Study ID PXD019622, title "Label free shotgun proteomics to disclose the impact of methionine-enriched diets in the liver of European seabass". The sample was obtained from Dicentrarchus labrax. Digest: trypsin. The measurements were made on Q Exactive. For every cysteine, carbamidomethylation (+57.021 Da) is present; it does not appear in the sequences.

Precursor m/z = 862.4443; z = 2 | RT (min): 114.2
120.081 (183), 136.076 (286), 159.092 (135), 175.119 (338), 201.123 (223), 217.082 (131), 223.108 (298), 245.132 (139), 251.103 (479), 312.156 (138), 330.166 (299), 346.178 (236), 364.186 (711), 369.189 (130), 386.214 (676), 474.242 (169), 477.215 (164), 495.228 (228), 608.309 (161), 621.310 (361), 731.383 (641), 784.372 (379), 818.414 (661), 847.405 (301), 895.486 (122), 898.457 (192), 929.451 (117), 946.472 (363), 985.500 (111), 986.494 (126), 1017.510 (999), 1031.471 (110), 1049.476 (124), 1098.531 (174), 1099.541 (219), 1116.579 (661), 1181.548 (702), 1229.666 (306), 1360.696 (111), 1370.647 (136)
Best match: SYLMLVAQSPTFPGGR - 99%
Mods: none | Precursor error: -1.3 ppm | Explained intensity: 66% | Bond coverage: 10 of 15 | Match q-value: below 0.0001 | From protein: Complement C4B (Chido/Rodgers blood group) (LOC127366977, A0A8C4ES51) | Protein positions: 104-119 | Taxon: Dicentrarchus labrax | Precursor neutral mass: 1722.874 Da | Order taken from the database: S1-Y2, P10-F12, P13-G15
Peak assignments: 1017.510 [y10] | 364.186 [b3] | 386.214 [y4] | 818.414 [y8] | 1116.579 [y11] | 731.383 [y7] | 251.103 [b2] | 946.472 [y9] | 175.119 [y1] | 1229.666 [y12] | 223.108 [a2] | 136.076 [imm(Y)] | 346.178 [b3-H2O] | 495.228 [b4] | 120.081 [imm(F)] | 477.215 [b4-H2O] | 608.309 [b5] | 245.132 [int LM] | 369.189 [y4-NH3] | 929.451 [y9-NH3] | 1360.696 [y13]